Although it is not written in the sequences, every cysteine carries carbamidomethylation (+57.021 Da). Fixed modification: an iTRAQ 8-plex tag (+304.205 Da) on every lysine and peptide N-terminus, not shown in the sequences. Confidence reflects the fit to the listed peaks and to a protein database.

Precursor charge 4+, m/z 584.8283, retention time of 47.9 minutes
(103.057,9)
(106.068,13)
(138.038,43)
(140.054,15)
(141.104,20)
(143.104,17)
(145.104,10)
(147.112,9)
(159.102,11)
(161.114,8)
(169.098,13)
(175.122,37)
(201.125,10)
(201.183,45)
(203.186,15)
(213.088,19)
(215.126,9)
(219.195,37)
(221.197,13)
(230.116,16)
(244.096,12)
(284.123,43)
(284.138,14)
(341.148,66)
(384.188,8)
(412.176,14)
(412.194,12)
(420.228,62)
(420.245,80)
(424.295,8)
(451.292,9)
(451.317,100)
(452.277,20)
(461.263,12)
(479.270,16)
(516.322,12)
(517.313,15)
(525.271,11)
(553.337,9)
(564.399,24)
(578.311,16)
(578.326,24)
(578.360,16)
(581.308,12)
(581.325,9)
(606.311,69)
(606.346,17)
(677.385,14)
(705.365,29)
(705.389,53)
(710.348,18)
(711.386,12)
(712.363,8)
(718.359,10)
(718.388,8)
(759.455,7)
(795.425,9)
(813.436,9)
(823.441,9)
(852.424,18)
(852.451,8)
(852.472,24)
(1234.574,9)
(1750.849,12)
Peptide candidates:
  N(deam)WVFPDQALPADLIK, 0.65
  none of these, 0.35
Observed mass: 2335.284 Da
Peak annotations: int PAD 284.123, b1 420.245, y1 451.317, y2 564.399, a2 578.326, b2 606.311, a3 677.385, b3 705.389, b4 852.451

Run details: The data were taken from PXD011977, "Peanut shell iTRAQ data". The sample material stems from Arachis hypogaea. Conditions of this sample: run type: fraction series; material: shell; extract: high-pH reversed-phase peptide fraction; itraq channels: mixed treatment conditions. Digestion enzyme: trypsin. The instrument in this experiment was TripleTOF 5600.